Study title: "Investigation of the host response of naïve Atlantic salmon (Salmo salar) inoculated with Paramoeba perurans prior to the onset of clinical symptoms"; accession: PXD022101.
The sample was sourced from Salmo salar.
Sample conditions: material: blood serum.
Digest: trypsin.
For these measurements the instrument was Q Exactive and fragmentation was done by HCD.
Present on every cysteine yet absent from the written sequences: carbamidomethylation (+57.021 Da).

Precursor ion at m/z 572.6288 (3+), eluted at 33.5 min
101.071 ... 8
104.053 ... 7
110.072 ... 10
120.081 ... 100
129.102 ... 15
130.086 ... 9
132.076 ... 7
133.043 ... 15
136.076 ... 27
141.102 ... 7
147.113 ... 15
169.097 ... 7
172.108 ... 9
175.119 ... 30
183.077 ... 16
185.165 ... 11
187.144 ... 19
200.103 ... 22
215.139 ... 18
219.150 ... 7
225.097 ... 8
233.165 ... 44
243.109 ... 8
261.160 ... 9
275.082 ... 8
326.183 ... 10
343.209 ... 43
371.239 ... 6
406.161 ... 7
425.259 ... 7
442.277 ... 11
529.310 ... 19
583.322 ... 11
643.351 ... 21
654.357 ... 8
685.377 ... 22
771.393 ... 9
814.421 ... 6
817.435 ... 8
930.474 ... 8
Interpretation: AQEEFLLNQNSVPAR (prob. 90%)
Mods: none; Molecular formula: C74H118N22O25; Precursor mass error: +0.4 ppm; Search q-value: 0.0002
Ion assignments:
* 101.071 = Imm-Q
* 120.081 = Imm-F
* 141.102 = internal PA-CO
* 169.097 = internal PA
* 172.108 = y3^2
* 175.119 = y1
* 183.077 = b2-NH3
* 200.103 = b2
* 233.165 = internal FL-CO
* 243.109 = internal NQ
* 261.160 = internal FL
* 326.183 = y3-NH3
* 343.209 = y3
* 406.161 = internal EEF
* 442.277 = y4
* 529.310 = y5
* 643.351 = y6